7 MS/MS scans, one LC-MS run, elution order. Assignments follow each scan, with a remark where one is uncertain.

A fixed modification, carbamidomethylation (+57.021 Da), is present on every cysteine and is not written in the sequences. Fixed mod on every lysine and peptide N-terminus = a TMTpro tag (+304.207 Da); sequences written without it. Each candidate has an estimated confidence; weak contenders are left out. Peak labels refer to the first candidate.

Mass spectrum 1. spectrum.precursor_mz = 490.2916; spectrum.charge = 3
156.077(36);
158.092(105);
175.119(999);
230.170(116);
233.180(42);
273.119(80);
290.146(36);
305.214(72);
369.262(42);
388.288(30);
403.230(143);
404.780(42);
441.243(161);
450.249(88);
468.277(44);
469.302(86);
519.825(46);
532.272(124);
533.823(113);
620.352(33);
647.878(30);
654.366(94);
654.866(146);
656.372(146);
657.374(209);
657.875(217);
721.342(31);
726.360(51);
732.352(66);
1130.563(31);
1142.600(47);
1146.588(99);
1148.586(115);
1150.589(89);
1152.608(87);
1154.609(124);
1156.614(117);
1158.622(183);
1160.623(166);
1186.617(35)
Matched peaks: [(175.119, "y1 +R"), (290.146, "y2 +D"), (403.230, "y3 +L"), (532.272, "y4 +E"), (732.352, "y6 +AE"), (369.262, "b1^2+ +K"), (404.780, "b2^2+ +A"), (469.302, "b3^2+ +E"), (533.823, "b4^2+ +E"), (647.878, "b6^2+ +LD"), (158.092, "y1-NH3"), (273.119, "y2-NH3"), (305.214, "intact tag")]
Candidate sequences:
1. KAEELDR	0.90
Calculated mass: 1467.8542 Da
Matched intensity: 43%
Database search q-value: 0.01
Measured neutral mass: 1467.853 Da

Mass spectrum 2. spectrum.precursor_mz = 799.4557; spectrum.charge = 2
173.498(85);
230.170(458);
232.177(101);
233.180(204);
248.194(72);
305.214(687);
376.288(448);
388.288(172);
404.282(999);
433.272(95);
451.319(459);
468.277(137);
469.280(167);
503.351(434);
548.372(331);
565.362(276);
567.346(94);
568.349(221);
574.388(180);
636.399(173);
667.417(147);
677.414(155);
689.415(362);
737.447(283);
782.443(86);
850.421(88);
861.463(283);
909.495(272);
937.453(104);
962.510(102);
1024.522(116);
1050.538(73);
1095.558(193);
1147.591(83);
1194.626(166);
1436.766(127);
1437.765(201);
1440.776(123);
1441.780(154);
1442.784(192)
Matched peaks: [(451.319, "y1 +K"), (548.372, "y2 +P"), (433.272, "b1 +Q"), (850.421, "b5"), (937.453, "b6 +S"), (1050.538, "b7 +L"), (1147.591, "b8 +P"), (305.214, "intact tag")]
Candidate sequences:
1. QSSQDSLPK	0.80
Measured neutral mass: 1596.897 Da

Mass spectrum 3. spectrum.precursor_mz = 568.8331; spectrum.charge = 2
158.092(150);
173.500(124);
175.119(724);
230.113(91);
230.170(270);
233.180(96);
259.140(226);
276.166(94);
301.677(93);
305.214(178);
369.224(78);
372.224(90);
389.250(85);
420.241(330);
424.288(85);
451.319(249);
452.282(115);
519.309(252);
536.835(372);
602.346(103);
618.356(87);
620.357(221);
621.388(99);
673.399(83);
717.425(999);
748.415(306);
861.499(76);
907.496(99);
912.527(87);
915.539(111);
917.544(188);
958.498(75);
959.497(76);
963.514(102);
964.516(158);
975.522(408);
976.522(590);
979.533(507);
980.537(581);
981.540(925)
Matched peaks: [(175.119, "y1 +R"), (276.166, "y2 +T"), (389.250, "y3 +L"), (618.356, "y5 +TQ"), (717.425, "y6 +V"), (420.241, "b1 +D"), (519.309, "b2 +V"), (620.357, "b3 +T"), (748.415, "b4 +Q"), (861.499, "b5 +L"), (158.092, "y1-NH3"), (259.140, "y2-NH3"), (372.224, "y3-NH3"), (602.346, "b3-H2O"), (305.214, "intact tag")]
Candidate sequences:
1. DVTQLTR	0.85
Calculated mass: 1135.6522 Da
Matched intensity: 41%
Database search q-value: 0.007
Measured neutral mass: 1135.652 Da

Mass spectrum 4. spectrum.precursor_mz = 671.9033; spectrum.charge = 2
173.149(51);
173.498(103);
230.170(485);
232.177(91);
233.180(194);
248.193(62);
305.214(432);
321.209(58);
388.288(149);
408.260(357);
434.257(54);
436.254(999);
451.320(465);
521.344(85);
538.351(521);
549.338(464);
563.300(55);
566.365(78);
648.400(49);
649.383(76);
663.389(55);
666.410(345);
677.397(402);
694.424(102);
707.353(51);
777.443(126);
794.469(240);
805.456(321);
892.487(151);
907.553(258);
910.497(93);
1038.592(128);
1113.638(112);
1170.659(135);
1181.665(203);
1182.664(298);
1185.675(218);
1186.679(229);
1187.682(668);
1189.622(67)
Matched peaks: [(451.320, "y1 +K"), (538.351, "y2 +S"), (666.410, "y3 +Q"), (907.553, "y6 +AVA"), (436.254, "b1 +M"), (677.397, "b4 +AVA"), (805.456, "b5 +Q"), (892.487, "b6 +S"), (648.400, "y3-H2O"), (649.383, "y3-NH3"), (408.260, "a1"), (663.389, "precursor-NH3^2+"), (305.214, "intact tag")]
Candidate sequences:
1. MAVAQSK	0.35
Measured neutral mass: 1341.792 Da

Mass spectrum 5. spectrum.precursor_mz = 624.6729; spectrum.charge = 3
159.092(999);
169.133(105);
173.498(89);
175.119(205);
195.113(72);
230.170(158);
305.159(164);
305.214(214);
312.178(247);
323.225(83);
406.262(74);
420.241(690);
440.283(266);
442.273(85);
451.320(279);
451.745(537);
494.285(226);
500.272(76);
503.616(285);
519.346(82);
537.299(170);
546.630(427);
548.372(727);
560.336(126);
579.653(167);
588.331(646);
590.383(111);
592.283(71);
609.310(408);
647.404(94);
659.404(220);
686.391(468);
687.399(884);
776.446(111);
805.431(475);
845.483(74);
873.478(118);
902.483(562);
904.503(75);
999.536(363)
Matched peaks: [(175.119, "y1 +R"), (312.178, "y2 +H"), (609.310, "y5 +PAE"), (305.159, "y5^2+"), (805.431, "y7 +PV"), (902.483, "y8 +P"), (451.745, "y8^2+"), (999.536, "y9 +P"), (500.272, "y9^2+"), (420.241, "b1 +D"), (588.331, "b3 +PA"), (687.399, "b4 +V"), (873.478, "b5 +W"), (592.283, "y5-NH3"), (560.336, "a3"), (659.404, "a4"), (845.483, "a5"), (195.113, "int PP"), (159.092, "W immonium"), (305.214, "intact tag")]
Candidate sequences:
1. DPAVWPPPVPAEHR	0.99
Calculated mass: 1871.0015 Da
Matched intensity: 64%
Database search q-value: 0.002
Measured neutral mass: 1870.997 Da

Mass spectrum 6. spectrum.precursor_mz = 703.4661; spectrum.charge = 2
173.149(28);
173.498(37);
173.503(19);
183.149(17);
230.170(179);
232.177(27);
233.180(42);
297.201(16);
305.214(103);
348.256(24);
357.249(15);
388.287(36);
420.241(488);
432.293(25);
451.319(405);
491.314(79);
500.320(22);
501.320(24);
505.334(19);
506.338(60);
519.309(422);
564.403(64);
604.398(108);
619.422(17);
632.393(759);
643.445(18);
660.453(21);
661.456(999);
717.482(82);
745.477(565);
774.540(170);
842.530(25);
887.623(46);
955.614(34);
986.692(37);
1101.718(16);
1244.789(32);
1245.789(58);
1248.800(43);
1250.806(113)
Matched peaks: [(451.319, "y1 +K"), (564.403, "y2 +L"), (661.456, "y3 +P"), (774.540, "y4 +L"), (887.623, "y5 +L"), (986.692, "y6 +V"), (420.241, "b1 +D"), (519.309, "b2 +V"), (632.393, "b3 +L"), (745.477, "b4 +L"), (842.530, "b5 +P"), (955.614, "b6 +L"), (643.445, "y3-H2O"), (491.314, "a2"), (604.398, "a3"), (717.482, "a4"), (305.214, "intact tag")]
Candidate sequences:
1. DVLLPLK	0.90
Calculated mass: 1404.9201 Da
Matched intensity: 83%
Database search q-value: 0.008
Measured neutral mass: 1404.918 Da

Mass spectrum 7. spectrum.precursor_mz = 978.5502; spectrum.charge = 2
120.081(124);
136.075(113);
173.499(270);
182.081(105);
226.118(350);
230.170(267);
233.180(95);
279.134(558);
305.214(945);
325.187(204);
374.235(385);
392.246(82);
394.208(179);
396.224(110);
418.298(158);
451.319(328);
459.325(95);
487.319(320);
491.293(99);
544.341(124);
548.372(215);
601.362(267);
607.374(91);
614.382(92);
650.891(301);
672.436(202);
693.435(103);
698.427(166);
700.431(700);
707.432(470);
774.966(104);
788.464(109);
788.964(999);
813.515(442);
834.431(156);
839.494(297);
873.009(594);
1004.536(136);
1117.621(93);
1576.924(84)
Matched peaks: [(451.319, "y1 +K"), (614.382, "y2 +Y"), (839.494, "y4 +PQ"), (491.293, "b1 +W"), (834.431, "b4 +LDD"), (1004.536, "b6 +IG"), (1117.621, "b7 +L"), (136.075, "Y immonium"), (305.214, "intact tag")]
Candidate sequences:
1. WLDDIGLPQYK	0.75
Measured neutral mass: 1955.086 Da

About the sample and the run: Derived from Rattus norvegicus. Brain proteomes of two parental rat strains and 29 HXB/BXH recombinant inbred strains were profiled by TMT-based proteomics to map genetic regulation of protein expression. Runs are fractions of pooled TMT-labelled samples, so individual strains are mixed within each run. Conditions of this sample: material: whole brain. Cleaved with trypsin. MS2 spectra: HCD, acquired on Orbitrap Fusion.